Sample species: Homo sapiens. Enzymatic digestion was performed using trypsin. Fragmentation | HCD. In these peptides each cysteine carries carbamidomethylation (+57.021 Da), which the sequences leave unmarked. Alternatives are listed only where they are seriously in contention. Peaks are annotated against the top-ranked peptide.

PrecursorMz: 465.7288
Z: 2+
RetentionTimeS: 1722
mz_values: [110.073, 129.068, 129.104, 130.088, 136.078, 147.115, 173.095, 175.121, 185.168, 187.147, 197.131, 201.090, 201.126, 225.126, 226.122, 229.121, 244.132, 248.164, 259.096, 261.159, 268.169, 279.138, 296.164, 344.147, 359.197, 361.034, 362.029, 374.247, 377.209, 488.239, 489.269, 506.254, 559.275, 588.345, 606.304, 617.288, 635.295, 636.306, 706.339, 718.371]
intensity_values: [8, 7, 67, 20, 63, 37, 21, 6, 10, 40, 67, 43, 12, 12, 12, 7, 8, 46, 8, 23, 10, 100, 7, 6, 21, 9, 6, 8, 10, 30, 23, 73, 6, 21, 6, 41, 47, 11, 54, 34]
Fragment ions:
m/z 129.104: y1-H2O+
m/z 130.088: y1-NH3+
m/z 147.115: y1+
m/z 173.095: int. AE-CO
m/z 197.131: a2+
m/z 201.090: int. AE
m/z 225.126: b2+
m/z 248.164: y2+
m/z 259.096: int. EE
m/z 268.169: a3+
m/z 279.138: b3-NH3+
m/z 296.164: b3+
m/z 359.197: y3-H2O+
m/z 377.209: y3+
m/z 488.239: y4-H2O+
m/z 506.254: y4+
m/z 617.288: y5-H2O+
m/z 635.295: y5+
m/z 706.339: y6+
Peptide matches:
  [Gln->pyro-Glu]-QLAEEETK (99%)
Formula: C39H63N9O17; Calculated mass: 929.4342 Da; Precursor mass error: +9.5 ppm; Share of listed intensity explained: 69%; Bonds covered: 6 of 7; Taxon: Homo sapiens; Neutral mass: 929.443 Da